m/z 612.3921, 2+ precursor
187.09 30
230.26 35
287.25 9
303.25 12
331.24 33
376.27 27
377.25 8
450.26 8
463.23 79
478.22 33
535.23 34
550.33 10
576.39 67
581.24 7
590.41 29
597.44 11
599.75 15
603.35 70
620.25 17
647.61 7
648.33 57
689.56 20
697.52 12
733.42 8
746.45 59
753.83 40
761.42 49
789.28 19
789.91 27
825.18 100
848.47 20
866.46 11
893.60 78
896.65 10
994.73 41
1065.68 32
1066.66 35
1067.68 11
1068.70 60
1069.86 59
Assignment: [+229.1629]-TFGLISK[+229.1629] - 99%
Modified residues: a TMT 6/10/11-plex tag on the N-terminus and a TMT 6/10/11-plex tag on K7 | Chemical formula: C52[13C]8H100N10[15N]2O14 | Calculated monoisotopic mass: 1222.7691 Da | Matched intensity: 51% | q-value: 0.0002 | Species: Paratrimastix pyriformis
Interpreted peaks: 376.27 y1, 463.23 y2, 576.39 y3, 689.56 y4, 746.45 y5, 893.60 y6, 331.24 b1, 478.22 b2, 535.23 b3, 648.33 b4, 761.42 b5, 848.47 b6, 303.25 a1, 450.26 a2, 733.42 a5, 603.35 precursor-H2O^2, 377.25 y1+i

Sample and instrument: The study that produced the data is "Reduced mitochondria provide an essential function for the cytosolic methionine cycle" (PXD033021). The analysed material came from Paratrimastix pyriformis. Recorded for this sample: material: cells; tmt channels: differential centrifugation subcellular fractions (LOPIT). The digestion used trypsin. The mass spectrometer used was Orbitrap Fusion, with CID as the fragmentation method. Fragments were measured at unit resolution, so match them within 0.5 m/z.